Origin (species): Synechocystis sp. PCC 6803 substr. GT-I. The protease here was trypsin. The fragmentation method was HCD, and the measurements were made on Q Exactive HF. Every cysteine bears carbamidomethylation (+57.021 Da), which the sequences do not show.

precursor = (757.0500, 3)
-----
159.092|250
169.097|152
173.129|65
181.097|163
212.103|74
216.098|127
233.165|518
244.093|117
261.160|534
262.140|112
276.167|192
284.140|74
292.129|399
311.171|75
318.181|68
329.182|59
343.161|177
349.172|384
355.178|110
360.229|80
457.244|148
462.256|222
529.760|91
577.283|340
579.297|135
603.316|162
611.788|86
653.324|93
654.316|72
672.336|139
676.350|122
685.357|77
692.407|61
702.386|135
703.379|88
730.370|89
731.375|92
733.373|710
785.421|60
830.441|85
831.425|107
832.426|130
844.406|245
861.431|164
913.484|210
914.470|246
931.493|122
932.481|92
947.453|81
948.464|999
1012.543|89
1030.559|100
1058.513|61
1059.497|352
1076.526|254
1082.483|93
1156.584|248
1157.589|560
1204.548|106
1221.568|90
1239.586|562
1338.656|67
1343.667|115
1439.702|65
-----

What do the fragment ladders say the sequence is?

The 3+ precursor at m/z 757.0500 corresponds to a neutral mass of 2268.128 Da.

y ladder from the C-terminus, baseline water + proton = 19.018:
y2 262.140: +243.122 = a gap that could be D + K, or R + S
y3 349.172: +87.032 = S
y4 462.256: +113.084 = L/I
y5 577.283: +115.027 = D
y6 676.350: +99.067 = V
y7 733.373: +57.023 = G
y8 861.431: +128.058 = Q
y9 948.464: +87.033 = S
y10 1076.526: +128.062 = Q
y11 1239.586: +163.060 = Y
y12 1338.656: +99.070 = V
y13 1439.702: +101.046 = T
From the last y ion to the intact peptide (MH+): 829.43 = unidentified residues

b series from the N-terminal end, starting value H+ (1.007):
b2 261.160: +260.153 = a gap that could be F + L/I
b3 360.229: +99.069 = V
b5 603.316: +243.087 = a gap that could be D + Q, or E + N, or G + W
b6 702.386: +99.070 = V
b7 830.441: +128.055 = Q
b8 931.493: +101.052 = T
b9 1030.559: +99.066 = V

From these steps alone: [gap 260.153]V[gap 243.087]VQTVYQSQGVDLS[gap 243.122]. L = Leu or Ile.

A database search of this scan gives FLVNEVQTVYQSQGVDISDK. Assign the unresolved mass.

260.153 = FL (calculated 260.152)
243.087 = NE (calculated 243.086)
243.122 = DK (calculated 243.122)
Total: 2268.127 Da calculated, 2268.128 Da from the precursor.

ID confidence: firm, 99%
Labelled peaks:
  216.098 internal QS
  233.165 a2
  244.093 internal NE
  261.160 b2
  262.140 y2
  292.129 internal YQ
  311.171 internal VQT-18
  329.182 internal VQT
  343.161 internal VNE
  349.172 y3
  360.229 b3
  457.244 b4-17
  462.256 y4
  529.760 y10-18^2
  577.283 y5
  603.316 b5
  611.788 y11-17^2
  676.350 y6
  685.357 b6-17
  702.386 b6
  733.373 y7
  830.441 b7
  844.406 y8-17
  861.431 y8
  913.484 b8-18
  914.470 b8-17
  931.493 b8
  948.464 y9
  1012.543 b9-18
  1030.559 b9
  1058.513 y10-18
  1059.497 y10-17
  1076.526 y10
  1221.568 y11-18
  1239.586 y11
  1338.656 y12
  1439.702 y13